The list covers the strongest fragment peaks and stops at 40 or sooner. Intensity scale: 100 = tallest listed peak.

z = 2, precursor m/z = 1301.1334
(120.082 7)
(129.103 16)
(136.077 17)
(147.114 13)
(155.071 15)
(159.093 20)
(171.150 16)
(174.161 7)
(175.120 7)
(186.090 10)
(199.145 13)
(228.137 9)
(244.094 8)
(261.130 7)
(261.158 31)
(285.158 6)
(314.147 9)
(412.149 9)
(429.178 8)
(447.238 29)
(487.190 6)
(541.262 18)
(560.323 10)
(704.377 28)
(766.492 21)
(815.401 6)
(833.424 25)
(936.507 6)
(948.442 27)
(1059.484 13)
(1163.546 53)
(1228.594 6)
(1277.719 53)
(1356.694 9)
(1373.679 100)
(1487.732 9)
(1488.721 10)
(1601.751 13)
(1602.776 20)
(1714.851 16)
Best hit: VVGQQDLM(+15.99)INNPLSQDEGSLWNK
Match confidence: 99%
Modified residues: oxidation on M8
Calculated monoisotopic mass: 2600.2541 Da
Error: -0.7 ppm
Cleavages seen: 12 of 22
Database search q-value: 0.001
Source protein: TBC1 domain family member 5 (TBC1D5, Q92609)
Observed mass: 2600.252 Da
Stretches of unproven order: G3-M8, I9-N10, P12-L13, S14-Q15, G18-S19
Fragment ions:
147.114: y1
261.158: y2
447.238: y3
560.323: y4
704.377: y6
833.424: y7
948.442: y8
1163.546: y10
1373.679: y12
1487.732: y13
1714.851: y15
199.145: b2
129.103: y1-H2O
1059.484: y9-NH3
171.150: a2
186.090: int GQ
228.137: int IN
244.094: int QD
261.130: int LM(+15.99)
285.158: int VGQ
314.147: int GQQ
429.178: int GQQD
541.262: int PLSQD
159.093: immonium W

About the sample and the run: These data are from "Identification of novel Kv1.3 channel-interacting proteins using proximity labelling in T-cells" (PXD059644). This one is from Homo sapiens. Proximity-labelling proteomics to find proteins interacting with the Kv1.3 potassium channel in Jurkat T cells. TurboID was fused to the N or C terminus of Kv1.3, or to a C-terminal fusion lacking the PDZ-binding motif, and stably expressed. Biotinylated proteins (streptavidin pull-down) and whole-cell proteomes were compared with untransduced control cells (n=3 per group). Sample details: strain: Jurkat clone E6-1; material: cells; medium: RPMI-1640 with 10% FBS. Proteins were proteolysed with trypsin. For these measurements the instrument was Q Exactive. Fragment m/z values are singly charged equivalents where a charge could be assigned, and as recorded otherwise.